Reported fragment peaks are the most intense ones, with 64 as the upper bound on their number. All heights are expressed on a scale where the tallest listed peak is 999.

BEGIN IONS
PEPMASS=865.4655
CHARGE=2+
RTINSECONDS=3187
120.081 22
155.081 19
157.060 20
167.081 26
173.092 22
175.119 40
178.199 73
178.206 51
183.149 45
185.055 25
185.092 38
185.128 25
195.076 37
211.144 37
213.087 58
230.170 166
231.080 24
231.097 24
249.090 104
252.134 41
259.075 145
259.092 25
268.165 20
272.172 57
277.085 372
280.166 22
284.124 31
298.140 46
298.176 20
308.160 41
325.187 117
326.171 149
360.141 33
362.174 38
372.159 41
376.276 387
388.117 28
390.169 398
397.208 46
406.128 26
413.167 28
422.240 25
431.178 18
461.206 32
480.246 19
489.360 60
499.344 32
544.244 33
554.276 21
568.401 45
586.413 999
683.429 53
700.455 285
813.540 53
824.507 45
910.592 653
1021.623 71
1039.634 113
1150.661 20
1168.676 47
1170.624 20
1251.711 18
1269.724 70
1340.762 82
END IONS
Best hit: M[Oxidation]EIATEEPLNPIK[TMT6plex]
Est. probability: 99%
Competing matches: none close
Calculated mass: 1728.9171 Da
Precursor mass error: -0.4 ppm
Explained intensity: 85%
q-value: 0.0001
Taxon: Mus musculus
Observed mass: 1728.916 Da
Order not fixed by the main ion series: M1-E2
Peak annotations: 155.081 AT-H2O internal, 173.092 AT internal, 183.149 PL-CO internal, 185.128 IA internal, 211.144 PL internal, 213.087 b2-CH4SO, 230.170 tag ion, 231.097 TE internal, 249.090 a2, 259.075 b2-H2O, 259.092 EE internal, 277.085 b2, 325.187 PLN internal, 326.171 b3-CH4SO, 360.141 TEE internal, 362.174 a3, 372.159 b3-H2O, 376.276 y1, 390.169 b3, 397.208 b4-CH4SO, 422.240 PLNP internal, 431.178 ATEE internal, 461.206 b4, 489.360 y2, 544.244 b5-H2O, 568.401 y3-H2O, 586.413 y3, 683.429 y4-NH3, 700.455 y4, 813.540 y5, 910.592 y6, 1021.623 y7-H2O, 1039.634 y7, 1150.661 y8-H2O, 1168.676 y8, 1251.711 y9-H2O, 1269.724 y9, 1340.762 y10

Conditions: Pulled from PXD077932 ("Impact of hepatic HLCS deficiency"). The sample comes from Mus musculus. The sample: run type: fraction series; material: liver; genotype: Hlcs floxed; time: 24 h fasted; tmt mix: eGFP-injected control and iCre-injected Hlcs liver knockout; fraction: 9. The digest was prepared with trypsin. Precursors were fragmented using HCD; instrument: Orbitrap Fusion Lumos.